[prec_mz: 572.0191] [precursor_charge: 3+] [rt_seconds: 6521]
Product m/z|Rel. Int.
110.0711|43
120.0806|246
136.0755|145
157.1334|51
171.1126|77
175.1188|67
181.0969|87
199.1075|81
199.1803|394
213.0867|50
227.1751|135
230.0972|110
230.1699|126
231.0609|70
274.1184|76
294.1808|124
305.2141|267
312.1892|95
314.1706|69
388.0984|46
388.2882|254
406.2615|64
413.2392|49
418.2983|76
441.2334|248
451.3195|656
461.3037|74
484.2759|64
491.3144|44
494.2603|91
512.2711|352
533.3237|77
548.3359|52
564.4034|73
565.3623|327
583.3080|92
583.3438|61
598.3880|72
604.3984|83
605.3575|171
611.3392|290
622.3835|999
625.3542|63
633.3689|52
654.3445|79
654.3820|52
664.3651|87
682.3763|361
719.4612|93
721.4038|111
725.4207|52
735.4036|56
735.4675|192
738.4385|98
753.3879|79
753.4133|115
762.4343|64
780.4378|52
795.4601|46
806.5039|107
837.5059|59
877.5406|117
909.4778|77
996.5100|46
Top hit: ILPTLEAVAALGNK[TMTpro], 99%
Modified residues: a TMTpro tag on K14 | Calculated monoisotopic mass: 1713.0361 Da | Precursor mass error: -0.4 ppm | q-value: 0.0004 | Species: Mus musculus | Stretches of unproven order: P3-A7
Assigned peaks:
- 451.3195: y1
- 565.3623: y2
- 622.3835: y3
- 735.4675: y4
- 806.5039: y5
- 877.5406: y6
- 227.1751: b2
- 738.4385: b7
- 837.5059: b8
- 548.3359: y2-NH3
- 605.3575: y3-NH3
- 199.1803: a2
- 294.1808: internal LPT-H2O
- 312.1892: internal LPT
- 314.1706: internal LEA
- 413.2392: internal LEAV
- 441.2334: internal PTLE
- 512.2711: internal PTLEA
- 611.3392: internal PTLEAV
- 305.2141: intact tag

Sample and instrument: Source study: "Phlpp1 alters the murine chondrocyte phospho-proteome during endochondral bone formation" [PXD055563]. Organism: Mus musculus. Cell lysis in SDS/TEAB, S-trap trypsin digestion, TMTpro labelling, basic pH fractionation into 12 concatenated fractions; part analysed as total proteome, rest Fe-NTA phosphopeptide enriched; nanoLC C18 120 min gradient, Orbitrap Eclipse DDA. Conditions of this sample: material: chondrocytes; extract: total protein (unenriched); fraction: 05. Proteolysis was carried out with trypsin.